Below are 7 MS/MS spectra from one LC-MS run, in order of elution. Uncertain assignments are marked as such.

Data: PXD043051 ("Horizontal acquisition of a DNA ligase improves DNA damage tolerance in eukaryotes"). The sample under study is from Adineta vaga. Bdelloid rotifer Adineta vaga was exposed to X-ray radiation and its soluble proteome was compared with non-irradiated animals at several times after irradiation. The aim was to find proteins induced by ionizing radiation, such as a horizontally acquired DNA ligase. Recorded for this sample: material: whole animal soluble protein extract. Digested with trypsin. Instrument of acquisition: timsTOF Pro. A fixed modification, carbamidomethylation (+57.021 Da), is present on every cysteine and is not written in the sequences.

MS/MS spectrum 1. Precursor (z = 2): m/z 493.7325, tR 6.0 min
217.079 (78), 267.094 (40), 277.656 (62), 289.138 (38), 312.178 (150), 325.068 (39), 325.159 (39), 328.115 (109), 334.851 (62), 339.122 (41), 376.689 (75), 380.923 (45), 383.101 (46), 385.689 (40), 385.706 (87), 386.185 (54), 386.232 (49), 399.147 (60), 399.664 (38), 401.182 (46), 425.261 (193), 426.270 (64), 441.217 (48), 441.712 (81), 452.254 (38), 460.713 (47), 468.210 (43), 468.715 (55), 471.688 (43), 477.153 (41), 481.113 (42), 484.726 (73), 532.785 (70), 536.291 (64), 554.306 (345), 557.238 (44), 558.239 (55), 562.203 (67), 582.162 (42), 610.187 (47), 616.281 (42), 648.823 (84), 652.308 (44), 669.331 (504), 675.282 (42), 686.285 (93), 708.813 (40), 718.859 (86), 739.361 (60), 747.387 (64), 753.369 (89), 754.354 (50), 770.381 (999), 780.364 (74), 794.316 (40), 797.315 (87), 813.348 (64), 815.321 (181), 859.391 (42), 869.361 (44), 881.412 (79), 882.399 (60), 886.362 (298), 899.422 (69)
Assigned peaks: 217.079 is b2; 277.656 is y4^2; 312.178 is y2; 376.689 is y6-H2O^2; 385.689 is y6^2; 425.261 is y3; 441.217 is y7-H2O^2; 484.726 is precursor-H2O^2; 536.291 is y4-H2O; 554.306 is y4; 562.203 is b5; 652.308 is y5-NH3; 669.331 is y5; 675.282 is b6; 770.381 is y6; 881.412 is y7-H2O; 882.399 is y7-NH3; 899.422 is y7
Best candidate: SETDELHR
How sure: 0.95
Formula: C39H63N13O17
Precursor mass error: +4.0 ppm
Residues the ladder does not order: H7-R8

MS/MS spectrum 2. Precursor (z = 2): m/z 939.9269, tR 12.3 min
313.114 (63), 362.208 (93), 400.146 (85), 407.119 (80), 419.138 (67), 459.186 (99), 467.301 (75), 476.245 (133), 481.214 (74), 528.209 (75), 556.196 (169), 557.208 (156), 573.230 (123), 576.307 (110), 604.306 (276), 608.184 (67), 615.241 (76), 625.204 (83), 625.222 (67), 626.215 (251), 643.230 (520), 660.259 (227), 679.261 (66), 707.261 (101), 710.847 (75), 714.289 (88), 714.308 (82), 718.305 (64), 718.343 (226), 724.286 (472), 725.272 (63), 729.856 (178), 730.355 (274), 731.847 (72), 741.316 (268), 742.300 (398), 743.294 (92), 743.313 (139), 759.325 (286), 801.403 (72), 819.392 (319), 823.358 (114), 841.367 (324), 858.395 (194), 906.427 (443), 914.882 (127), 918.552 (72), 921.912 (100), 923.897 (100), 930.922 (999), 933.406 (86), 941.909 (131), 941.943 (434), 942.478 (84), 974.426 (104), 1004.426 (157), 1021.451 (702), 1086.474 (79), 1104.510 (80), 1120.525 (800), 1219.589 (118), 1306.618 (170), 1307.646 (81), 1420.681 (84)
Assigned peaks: nothing assigned
Best candidate: unknown

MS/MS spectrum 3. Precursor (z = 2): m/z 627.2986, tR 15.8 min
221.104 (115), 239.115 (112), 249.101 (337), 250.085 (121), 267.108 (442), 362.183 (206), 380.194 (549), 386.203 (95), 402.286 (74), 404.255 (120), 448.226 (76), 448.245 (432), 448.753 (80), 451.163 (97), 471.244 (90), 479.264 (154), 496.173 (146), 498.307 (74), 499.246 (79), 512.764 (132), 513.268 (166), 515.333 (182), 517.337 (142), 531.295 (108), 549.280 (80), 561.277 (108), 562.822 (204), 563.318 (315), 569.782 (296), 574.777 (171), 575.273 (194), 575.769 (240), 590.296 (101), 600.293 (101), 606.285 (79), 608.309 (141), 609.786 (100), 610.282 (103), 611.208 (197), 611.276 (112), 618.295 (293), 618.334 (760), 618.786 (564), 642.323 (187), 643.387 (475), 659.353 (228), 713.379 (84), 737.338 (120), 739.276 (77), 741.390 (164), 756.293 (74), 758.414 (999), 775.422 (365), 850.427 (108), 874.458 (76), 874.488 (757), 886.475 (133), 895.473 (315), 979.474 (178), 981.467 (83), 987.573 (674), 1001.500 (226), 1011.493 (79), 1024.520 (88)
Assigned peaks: 498.307 is y4-NH3; 512.764 is y8^2; 513.268 is y8^2 M+1; 515.333 is y4; 561.277 is y9-NH3^2; 569.782 is y9^2; 611.208 is b5; 618.295 is precursor-H2O^2; 618.786 is precursor-NH3^2; 643.387 is y5; 739.276 is b6; 1024.520 is y8
Best candidate: DNDHEQNLLR
How sure: 0.50

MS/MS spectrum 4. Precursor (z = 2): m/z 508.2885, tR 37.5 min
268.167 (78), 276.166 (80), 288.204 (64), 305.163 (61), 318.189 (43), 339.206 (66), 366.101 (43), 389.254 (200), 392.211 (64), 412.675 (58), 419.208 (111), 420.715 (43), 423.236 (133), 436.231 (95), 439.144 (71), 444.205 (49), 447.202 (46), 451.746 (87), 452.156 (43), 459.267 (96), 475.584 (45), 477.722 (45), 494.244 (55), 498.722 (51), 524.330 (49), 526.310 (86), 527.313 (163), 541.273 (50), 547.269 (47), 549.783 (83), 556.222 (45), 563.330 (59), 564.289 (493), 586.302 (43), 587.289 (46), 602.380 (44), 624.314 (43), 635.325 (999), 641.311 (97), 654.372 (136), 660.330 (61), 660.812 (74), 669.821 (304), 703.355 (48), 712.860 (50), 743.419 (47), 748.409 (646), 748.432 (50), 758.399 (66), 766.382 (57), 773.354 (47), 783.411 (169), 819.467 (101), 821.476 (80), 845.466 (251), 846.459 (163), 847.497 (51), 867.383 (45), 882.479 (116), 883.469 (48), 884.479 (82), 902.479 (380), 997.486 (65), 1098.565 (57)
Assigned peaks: 268.167 is b3; 305.163 is y2-NH3; 339.206 is int(GPLA); 419.208 is y3-NH3; 423.236 is y7^2; 436.231 is y3; 451.746 is y8^2; 547.269 is y4-NH3; 564.289 is y4; 635.325 is y5; 748.409 is y6; 845.466 is y7; 902.479 is y8
Best candidate: IGPLAQNFR
How sure: 0.95
Formula: C46H74N14O12
Precursor mass error: +1.4 ppm
Residues the ladder does not order: N7-R9

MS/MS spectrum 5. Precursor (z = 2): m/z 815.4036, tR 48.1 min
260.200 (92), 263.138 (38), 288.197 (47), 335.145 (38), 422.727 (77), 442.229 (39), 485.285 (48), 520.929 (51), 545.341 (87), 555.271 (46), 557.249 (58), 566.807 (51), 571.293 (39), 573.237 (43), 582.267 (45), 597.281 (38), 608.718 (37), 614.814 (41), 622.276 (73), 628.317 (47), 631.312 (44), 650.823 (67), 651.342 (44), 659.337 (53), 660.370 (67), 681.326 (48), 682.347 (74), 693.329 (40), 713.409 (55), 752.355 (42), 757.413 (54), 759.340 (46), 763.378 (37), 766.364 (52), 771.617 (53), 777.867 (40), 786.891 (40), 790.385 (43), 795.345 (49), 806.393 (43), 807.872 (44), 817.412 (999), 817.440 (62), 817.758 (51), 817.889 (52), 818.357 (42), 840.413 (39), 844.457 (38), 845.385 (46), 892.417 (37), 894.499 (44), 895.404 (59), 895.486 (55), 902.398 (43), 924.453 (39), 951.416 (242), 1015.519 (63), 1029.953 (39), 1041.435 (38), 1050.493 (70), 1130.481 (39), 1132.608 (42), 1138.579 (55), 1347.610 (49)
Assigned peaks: 260.200 is y2; 545.341 is y4; 622.276 is b5; 650.823 is y10^2; 660.370 is y5; 757.413 is y6; 763.378 is y12-NH3^2; 806.393 is precursor-H2O^2; 894.499 is y7
Best candidate: SELYENHPDWVIK
How sure: 0.65

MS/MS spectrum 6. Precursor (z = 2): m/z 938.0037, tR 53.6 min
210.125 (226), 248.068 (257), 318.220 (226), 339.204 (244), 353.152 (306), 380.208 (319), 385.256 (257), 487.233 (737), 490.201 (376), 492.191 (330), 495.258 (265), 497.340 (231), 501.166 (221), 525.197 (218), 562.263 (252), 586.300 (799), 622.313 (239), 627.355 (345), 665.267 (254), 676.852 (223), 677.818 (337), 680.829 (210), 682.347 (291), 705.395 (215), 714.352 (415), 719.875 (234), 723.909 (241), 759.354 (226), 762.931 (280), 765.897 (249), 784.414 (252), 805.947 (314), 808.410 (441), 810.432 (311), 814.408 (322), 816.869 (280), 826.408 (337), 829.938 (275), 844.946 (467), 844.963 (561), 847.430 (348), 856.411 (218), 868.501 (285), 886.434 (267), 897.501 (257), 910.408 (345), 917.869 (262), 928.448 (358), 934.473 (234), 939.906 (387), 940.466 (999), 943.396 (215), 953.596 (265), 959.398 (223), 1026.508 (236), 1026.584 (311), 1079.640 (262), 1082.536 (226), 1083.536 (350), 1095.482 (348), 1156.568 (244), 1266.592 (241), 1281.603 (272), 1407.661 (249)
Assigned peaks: nothing assigned
Best candidate: unidentified

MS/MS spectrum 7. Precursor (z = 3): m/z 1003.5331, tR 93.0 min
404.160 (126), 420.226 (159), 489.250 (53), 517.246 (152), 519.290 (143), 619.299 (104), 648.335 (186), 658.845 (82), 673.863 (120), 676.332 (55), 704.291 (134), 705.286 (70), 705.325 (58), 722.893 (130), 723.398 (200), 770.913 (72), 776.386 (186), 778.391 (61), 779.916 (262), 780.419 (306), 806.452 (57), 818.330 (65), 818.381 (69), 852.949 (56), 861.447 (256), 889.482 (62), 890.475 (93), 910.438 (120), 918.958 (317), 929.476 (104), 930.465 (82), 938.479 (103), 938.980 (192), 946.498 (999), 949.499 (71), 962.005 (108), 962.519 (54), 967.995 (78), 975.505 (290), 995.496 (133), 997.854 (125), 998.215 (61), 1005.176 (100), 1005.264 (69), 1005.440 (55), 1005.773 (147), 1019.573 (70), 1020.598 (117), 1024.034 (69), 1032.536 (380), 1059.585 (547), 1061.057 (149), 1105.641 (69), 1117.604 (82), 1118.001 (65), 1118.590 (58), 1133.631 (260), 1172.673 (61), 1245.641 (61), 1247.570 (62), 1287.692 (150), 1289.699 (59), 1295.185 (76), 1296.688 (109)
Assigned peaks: nothing assigned
Best candidate: no reliable match